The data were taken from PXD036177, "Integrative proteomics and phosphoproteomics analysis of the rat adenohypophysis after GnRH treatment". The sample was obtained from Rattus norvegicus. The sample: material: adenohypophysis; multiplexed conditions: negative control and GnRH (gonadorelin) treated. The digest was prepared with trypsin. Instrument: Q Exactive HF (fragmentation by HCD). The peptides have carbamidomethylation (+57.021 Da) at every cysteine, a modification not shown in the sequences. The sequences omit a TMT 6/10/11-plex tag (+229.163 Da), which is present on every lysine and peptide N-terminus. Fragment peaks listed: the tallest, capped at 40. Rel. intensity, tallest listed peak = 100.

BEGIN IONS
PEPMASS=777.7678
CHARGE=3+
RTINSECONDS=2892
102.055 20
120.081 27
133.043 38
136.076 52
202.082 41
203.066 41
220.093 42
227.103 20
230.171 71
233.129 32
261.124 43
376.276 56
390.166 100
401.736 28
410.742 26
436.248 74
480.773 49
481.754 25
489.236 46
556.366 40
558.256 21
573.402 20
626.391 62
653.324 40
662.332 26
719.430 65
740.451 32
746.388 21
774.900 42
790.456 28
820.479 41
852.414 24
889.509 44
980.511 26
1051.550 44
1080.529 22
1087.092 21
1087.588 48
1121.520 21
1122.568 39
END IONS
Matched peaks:
102.055 immonium E
120.081 immonium F
133.043 immonium C(cam)
230.171 cleaved tag
376.276 y1
626.391 y6²⁺
740.451 y8²⁺
852.414 b5
1080.529 b7
Best hit: FSCIDLDKELEFK - good
PTMs: only the fixed ones; Theoretical neutral mass: 2330.2801 Da; Precursor mass error: +0.6 ppm; Share of listed intensity explained: 23%; Backbone bonds with an ion: 3 of 12; Measured neutral mass: 2330.282 Da